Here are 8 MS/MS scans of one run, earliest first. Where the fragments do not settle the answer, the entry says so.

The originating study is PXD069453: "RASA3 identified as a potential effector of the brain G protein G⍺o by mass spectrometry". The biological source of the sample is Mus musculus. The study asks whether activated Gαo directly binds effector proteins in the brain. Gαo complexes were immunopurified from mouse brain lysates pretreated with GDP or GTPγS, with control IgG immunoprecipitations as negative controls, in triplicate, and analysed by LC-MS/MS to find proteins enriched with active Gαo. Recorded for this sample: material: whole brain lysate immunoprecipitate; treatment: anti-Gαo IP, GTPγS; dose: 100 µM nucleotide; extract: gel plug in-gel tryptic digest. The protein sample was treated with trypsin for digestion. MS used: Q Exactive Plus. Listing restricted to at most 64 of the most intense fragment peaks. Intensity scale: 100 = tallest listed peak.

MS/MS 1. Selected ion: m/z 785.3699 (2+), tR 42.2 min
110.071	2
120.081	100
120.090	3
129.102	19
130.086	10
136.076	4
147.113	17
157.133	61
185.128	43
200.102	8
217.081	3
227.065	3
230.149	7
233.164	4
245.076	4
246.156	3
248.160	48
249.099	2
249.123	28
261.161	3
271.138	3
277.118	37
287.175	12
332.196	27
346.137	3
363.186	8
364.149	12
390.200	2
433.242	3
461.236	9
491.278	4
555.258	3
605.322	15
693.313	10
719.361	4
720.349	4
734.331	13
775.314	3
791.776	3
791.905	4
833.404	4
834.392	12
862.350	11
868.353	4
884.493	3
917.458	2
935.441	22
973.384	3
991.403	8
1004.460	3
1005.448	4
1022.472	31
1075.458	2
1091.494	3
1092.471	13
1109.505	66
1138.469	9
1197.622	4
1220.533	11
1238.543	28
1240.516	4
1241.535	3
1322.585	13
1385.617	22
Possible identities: {"ALFESSTNN(deam)NKDTK": 0.80, "ALFESSTN(deam)NNKDTK": 0.15}
Neutral mass: 1568.725 Da
Marked peaks (top candidate):
y1: 147.113
y2: 248.160
y3: 363.186
y4: 491.278
y5: 605.322
y6: 720.349
y7: 834.392
y8: 935.441
y9: 1022.472
y10: 1109.505
y10 2+: 555.258
y11: 1238.543
y12: 1385.617
y12 2+: 693.313
b2: 185.128
b3: 332.196
b4: 461.236
b12: 1322.585
y1-H2O: 129.102
y1-NH3: 130.086
y2-H2O: 230.149
y9-H2O: 1004.460
y9-NH3: 1005.448
y10-H2O: 1091.494
y10-NH3: 1092.471
y11-H2O: 1220.533
a2: 157.133
a4: 433.242
int. ES: 217.081
int. LF-CO: 233.164
int. FE-CO: 249.123
int. LF: 261.161
int. FE: 277.118
int. FES-H2O: 346.137
int. FES: 364.149
int. LFE: 390.200
imm F: 120.081

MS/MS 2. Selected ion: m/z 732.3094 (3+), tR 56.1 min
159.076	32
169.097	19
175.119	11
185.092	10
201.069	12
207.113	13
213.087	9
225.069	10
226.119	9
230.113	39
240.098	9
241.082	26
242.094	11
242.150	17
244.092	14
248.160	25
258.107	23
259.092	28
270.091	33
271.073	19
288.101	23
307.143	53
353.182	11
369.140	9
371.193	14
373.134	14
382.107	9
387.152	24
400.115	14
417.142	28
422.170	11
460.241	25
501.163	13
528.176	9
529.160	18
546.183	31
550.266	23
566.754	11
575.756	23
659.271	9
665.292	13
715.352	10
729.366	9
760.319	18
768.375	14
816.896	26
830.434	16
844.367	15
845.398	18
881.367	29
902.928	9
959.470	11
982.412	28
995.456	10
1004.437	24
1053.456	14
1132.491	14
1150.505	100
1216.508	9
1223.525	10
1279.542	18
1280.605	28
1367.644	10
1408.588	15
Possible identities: {"(ac)-MNEEIQEEPATSEDKDC(cam)K": 0.60}
Neutral mass: 2193.906 Da
Marked peaks:
y2: 307.143
y3: 422.170
y4: 550.266
y5: 665.292
y7: 881.367
y8: 982.412
y9: 1053.456
y10: 1150.505
y10 2+: 575.756
y11: 1279.542
y12: 1408.588
b2: 288.101
b3: 417.142
b4: 546.183
b5: 659.271
y10-H2O: 1132.491
y10-H2O 2+: 566.754
y13-NH3 2+: 760.319
b2-H2O: 270.091
b2-NH3: 271.073
b3-NH3: 400.115
b4-H2O: 528.176
b4-NH3: 529.160
int. PA: 169.097
int. QE-CO: 230.113
int. QE-H2O: 240.098
int. EE-H2O: 241.082
int. IQ: 242.150
int. NE: 244.092
int. QE: 258.107
int. EE: 259.092
int. EIQ-H2O: 353.182
int. QEE-H2O: 369.140
int. EIQ: 371.193
int. NEE: 373.134
int. QEE: 387.152

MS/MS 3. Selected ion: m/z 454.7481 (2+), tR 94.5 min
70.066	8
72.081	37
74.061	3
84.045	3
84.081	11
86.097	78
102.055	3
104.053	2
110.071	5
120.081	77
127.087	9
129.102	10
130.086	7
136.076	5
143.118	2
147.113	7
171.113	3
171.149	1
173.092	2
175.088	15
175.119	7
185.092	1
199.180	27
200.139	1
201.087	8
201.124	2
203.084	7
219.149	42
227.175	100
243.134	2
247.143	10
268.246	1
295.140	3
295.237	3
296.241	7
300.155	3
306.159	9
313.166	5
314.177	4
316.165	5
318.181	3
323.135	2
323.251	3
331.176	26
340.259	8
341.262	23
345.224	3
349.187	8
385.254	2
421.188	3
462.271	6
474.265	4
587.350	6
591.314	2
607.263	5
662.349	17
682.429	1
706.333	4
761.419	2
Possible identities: {"FVAELW(ox)K": 0.75}
Neutral mass: 907.482 Da
Marked peaks:
y1: 147.113
y2: 349.187
y3: 462.271
y4: 591.314
y5: 662.349
y6: 761.419
b2: 247.143
b3: 318.181
y1-H2O: 129.102
y1-NH3: 130.086
y2-H2O: 331.176
a2: 219.149
int. VA-CO: 143.118
int. VA: 171.113
int. AE-CO: 173.092
int. AE: 201.087
int. EL: 243.134
int. VAE: 300.155
int. LW(ox): 316.165
imm V: 72.081
imm E-H2O: 84.045
imm K-NH3: 84.081
imm L/I: 86.097
imm E: 102.055
imm F: 120.081

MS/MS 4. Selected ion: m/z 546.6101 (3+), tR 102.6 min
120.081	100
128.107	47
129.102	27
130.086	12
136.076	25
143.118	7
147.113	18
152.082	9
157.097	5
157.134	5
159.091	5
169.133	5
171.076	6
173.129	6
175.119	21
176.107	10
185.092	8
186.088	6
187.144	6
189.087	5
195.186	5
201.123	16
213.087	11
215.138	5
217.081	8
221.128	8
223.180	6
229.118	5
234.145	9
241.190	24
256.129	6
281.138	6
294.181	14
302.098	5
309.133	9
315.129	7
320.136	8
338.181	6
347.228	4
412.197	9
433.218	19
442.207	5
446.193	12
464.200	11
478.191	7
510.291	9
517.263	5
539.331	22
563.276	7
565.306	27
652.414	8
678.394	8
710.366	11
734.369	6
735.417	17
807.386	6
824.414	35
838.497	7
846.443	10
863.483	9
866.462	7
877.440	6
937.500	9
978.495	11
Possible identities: {"(ac)-HFHVPDQGINIYR": 0.85}
Cleavages seen: 9 of 12
Neutral mass: 1636.808 Da
Residues whose order the peaks leave open: H1-H3, N10-I11
Marked peaks:
y1: 175.119
y2: 338.181
y4: 565.306
y5: 678.394
y6: 735.417
y7: 863.483
y8: 978.495
b3: 464.200
b4: 563.276
y7-NH3: 846.443
b2-H2O: 309.133
b3-H2O: 446.193
a1: 152.082
imm F: 120.081
imm Y: 136.076

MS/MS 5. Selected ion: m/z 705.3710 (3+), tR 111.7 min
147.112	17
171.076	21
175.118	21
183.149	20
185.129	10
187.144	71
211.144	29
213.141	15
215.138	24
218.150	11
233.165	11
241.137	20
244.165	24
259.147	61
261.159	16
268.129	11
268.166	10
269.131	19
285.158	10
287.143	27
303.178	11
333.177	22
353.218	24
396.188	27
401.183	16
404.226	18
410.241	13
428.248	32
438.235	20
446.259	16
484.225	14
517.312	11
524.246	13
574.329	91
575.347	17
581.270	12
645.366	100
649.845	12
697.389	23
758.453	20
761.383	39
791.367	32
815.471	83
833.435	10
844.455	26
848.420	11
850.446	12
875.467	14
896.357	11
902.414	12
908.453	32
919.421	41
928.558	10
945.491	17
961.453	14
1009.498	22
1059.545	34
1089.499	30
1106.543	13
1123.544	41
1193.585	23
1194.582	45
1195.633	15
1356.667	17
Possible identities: {"GPP(ox)GAQGPPGSP(ox)GPLGIAGLTGAR": 0.40, "GP(ox)PGAQGPPGSP(ox)GPLGIAGLTGAR": 0.20, "GPP(ox)GAQGPP(ox)GSPGPLGIAGLTGAR": 0.10}
Neutral mass: 2113.091 Da
Marked peaks (top candidate):
y1: 175.118
y3: 303.178
y4: 404.226
y5: 517.312
y6: 574.329
y7: 645.366
y8: 758.453
y9: 815.471
y10: 928.558
b3: 268.129
b5: 396.188
b6: 524.246
b7: 581.270
b11: 919.421
b13: 1089.499
b16: 1356.667
b11-NH3: 902.414
int. GPL: 268.166
int. P(ox)GPLG: 438.235

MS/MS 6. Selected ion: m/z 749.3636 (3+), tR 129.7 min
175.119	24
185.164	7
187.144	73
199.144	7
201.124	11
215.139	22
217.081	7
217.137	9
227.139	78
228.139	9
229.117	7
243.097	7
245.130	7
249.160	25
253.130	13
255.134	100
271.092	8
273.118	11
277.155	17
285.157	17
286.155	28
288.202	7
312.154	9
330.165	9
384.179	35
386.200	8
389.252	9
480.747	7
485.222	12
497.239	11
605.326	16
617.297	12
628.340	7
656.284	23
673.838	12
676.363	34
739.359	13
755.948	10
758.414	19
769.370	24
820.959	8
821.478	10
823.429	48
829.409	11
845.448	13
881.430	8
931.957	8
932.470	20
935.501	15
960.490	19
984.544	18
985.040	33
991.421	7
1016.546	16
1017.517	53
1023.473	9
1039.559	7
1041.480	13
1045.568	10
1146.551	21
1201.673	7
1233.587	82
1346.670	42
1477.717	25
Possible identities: {"(+26)-LDETGNLMISEGHFASETIR": 0.85}
Cleavages seen: 16 of 19
Neutral mass: 2245.069 Da
Residues whose order the peaks leave open: L1-D2, G5-N6, S16-E17
Marked peaks:
y1: 175.119
y2: 288.202
y3: 389.252
y5: 605.326
y6: 676.363
y7: 823.429
y8: 960.490
y8 2+: 480.747
y9: 1017.517
y10: 1146.551
y11: 1233.587
y11 2+: 617.297
y12: 1346.670
y12 2+: 673.838
y13: 1477.717
y13 2+: 739.359
y16 2+: 881.430
y17 2+: 931.957
b2: 255.134
b3: 384.179
b4: 485.222
b6: 656.284
b7: 769.370
a2: 227.139
int. TI-CO: 187.144
int. IS: 201.124
int. TI: 215.139
int. SE: 217.081
int. LM-CO: 217.137
int. LM: 245.130
int. TGN: 273.118
int. GNL: 285.157
int. ISE-H2O: 312.154
int. ISE: 330.165

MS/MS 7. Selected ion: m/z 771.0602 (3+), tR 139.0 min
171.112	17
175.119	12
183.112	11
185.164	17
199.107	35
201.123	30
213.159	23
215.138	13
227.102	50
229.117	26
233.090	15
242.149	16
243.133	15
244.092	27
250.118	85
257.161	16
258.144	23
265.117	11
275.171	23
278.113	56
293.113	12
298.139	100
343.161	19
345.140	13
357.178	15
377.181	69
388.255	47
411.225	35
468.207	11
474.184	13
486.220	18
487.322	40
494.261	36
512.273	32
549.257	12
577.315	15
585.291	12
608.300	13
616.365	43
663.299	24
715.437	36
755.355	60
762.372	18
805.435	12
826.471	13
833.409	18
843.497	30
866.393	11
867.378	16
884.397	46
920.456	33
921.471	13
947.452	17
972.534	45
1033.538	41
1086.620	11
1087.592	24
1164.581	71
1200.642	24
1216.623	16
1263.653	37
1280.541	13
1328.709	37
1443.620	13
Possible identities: {"(+26)-EAALTNEEVGADLEQVEVLQK": 0.90}
Cleavages seen: 15 of 20
Neutral mass: 2310.159 Da
Residues whose order the peaks leave open: E1-A2, N6-E7, G10-A11, D12-L13, Q20-K21
Marked peaks:
y2: 275.171
y3: 388.255
y4: 487.322
y5: 616.365
y6: 715.437
y7: 843.497
y8: 972.534
y10: 1200.642
y12: 1328.709
b2: 227.102
b3: 298.139
b4: 411.225
b5: 512.273
b7: 755.355
b8: 884.397
y2-H2O: 257.161
y2-NH3: 258.144
y7-NH3: 826.471
b5-H2O: 494.261
b6-H2O: 608.300
b8-H2O: 866.393
b8-NH3: 867.378
a2: 199.107
int. VL-CO: 185.164
int. EV-CO: 201.123
int. VL: 213.159
int. LT: 215.138
int. EV: 229.117
int. LQ: 242.149
int. LE: 243.133
int. NE: 244.092
int. VGAD: 343.161
int. TNE: 345.140
int. EQV: 357.178
int. TNEE: 474.184
int. DLEQ: 486.220

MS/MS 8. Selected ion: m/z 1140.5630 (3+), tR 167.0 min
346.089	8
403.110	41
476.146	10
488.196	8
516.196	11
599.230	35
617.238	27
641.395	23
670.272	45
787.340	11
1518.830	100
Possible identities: {"C(pyrocam)AMGITAVEILNAC(cam)DEAVPAAVDSLSHPAVNLK": 0.40}
Neutral mass: 3418.667 Da
Marked peaks:
y6: 641.395
y15: 1518.830
b3: 346.089
b4: 403.110
b5: 516.196
b6: 617.238
b8: 787.340
b6-H2O: 599.230
b7-H2O: 670.272
a5: 488.196
int. AC(cam)DE: 476.146